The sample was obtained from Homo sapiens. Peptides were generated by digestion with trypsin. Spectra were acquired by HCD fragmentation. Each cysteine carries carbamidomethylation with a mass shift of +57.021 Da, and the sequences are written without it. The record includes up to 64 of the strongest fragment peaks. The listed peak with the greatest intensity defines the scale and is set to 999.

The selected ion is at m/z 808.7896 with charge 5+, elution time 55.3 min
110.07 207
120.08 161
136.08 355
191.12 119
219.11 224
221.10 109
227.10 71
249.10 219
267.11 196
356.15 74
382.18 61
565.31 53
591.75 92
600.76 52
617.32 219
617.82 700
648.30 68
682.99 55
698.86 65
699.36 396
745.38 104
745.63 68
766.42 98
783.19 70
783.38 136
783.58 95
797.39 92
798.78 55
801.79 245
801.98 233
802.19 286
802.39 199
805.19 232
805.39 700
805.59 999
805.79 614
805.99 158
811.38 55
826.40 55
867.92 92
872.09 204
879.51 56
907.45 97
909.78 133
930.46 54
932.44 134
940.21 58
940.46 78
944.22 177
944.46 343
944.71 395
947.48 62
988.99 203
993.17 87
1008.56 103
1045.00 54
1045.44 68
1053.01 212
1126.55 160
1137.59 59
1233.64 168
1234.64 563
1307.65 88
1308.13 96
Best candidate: EHGTESFFQHLLPQHFQLELAQRDEDENVNIYR, 90%
Molecular formula: C179H263N51O57 | Calculated monoisotopic mass: 4038.9249 Da | Mass error: -3.3 ppm | Matched intensity: 51% | Neutral mass: 4038.912 Da | Residues the ladder does not order: E1-H2, G3-Q9, P13-Q14, A21-D26, E27-V29, N30-R33
Annotation:
  565.31 y4
  907.45 y7
  811.38 y13++
  867.92 y14++
  932.44 y15++
  988.99 y16++
  1053.01 y17++
  1126.55 y18++
  1307.65 y21++
  872.09 y21+++
  909.78 y22+++
  947.48 y23+++
  993.17 y24+++
  267.11 b2
  600.76 b10++
  826.40 b14++
  802.39 y13-H2O++
  249.10 b2-H2O
  1045.44 b9-H2O
  591.75 b10-H2O++
  648.30 b11-H2O++
  805.19 parent-H2O^5
  805.39 parent-NH3^5
  382.18 int. SFF
  110.07 immonium H
  120.08 immonium F
  136.08 immonium Y
  805.59 parent-NH3^5 13C
  805.79 parent-NH3^5 13C2
  805.99 parent-NH3^5 13C3